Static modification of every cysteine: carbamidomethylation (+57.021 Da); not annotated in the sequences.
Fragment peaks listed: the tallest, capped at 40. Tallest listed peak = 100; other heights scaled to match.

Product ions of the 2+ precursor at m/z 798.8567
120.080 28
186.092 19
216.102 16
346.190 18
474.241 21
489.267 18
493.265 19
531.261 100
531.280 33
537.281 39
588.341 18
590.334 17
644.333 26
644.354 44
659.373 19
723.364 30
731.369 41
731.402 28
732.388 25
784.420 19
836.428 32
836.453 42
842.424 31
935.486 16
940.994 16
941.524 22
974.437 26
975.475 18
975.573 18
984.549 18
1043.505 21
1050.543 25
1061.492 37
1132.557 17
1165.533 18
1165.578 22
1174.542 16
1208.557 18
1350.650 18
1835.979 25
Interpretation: DMNADDVLWSFQR [secure]
Modified residues: none | Mass error: -3.1 ppm | Share of listed intensity explained: 20% | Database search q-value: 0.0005 | Observed mass: 1595.699 Da | Order not fixed by the main ion series: D1-M2, N3-A4, D6-V7, S10-R13
Peak identities:
120.080 28 imm. F
186.092 19 none
216.102 16 none
346.190 18 none
474.241 21 none
489.267 18 none
493.265 19 none
531.261 100 none
531.280 33 none
537.281 39 y4
588.341 18 none
590.334 17 none
644.333 26 none
644.354 44 none
659.373 19 none
723.364 30 y5
731.369 41 none
731.402 28 none
732.388 25 none
784.420 19 none
836.428 32 none
836.453 42 y6
842.424 31 none
935.486 16 none
940.994 16 none
941.524 22 none
974.437 26 none
975.475 18 none
975.573 18 none
984.549 18 none
1043.505 21 none
1050.543 25 y8
1061.492 37 none
1132.557 17 none
1165.533 18 none
1165.578 22 y9
1174.542 16 none
1208.557 18 none
1350.650 18 y11
1835.979 25 none

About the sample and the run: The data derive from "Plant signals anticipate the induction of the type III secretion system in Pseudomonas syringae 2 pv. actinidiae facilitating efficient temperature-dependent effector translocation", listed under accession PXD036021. Organism(s): Pseudomonas syringae. The sample: material: culture supernatant (secretome); medium: hrp-inducing minimal medium (HIM). The protease used was trypsin. The peptides were measured on TripleTOF 5600.